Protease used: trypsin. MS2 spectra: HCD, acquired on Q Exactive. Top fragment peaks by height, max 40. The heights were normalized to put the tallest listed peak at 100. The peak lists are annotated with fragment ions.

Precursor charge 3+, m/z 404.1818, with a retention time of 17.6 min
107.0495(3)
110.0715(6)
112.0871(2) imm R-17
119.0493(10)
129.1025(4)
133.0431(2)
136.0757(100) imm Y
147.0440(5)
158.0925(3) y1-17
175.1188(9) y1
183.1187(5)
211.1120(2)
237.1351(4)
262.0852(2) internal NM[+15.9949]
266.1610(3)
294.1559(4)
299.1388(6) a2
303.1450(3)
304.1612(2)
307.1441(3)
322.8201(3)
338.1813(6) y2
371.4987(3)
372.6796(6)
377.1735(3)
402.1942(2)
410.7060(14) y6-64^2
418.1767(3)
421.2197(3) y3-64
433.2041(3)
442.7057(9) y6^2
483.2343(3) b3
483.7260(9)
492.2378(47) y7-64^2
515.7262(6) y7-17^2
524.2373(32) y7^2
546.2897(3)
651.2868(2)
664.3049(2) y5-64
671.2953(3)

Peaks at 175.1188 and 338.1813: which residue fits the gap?
With a residue mass of 163.0633, tyrosine (Y) matches the gap of 163.0625.

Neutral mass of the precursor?
Computed: 1209.524 Da. Method: (m/z − 1.00728) × 3.

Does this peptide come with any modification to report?
Yes, as follows: oxidation on M6.

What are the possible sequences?
YYRENM[+15.9949]YR
Assignment confidence: near certain, 99%
Close rivals: none in contention

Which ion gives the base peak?
The peak at m/z 136.0757 comes from imm Y, that is, the immonium ion of tyrosine.

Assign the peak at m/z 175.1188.
The peak at m/z 175.1188 is the ion y1, which here means the last residue (R), charge 1+.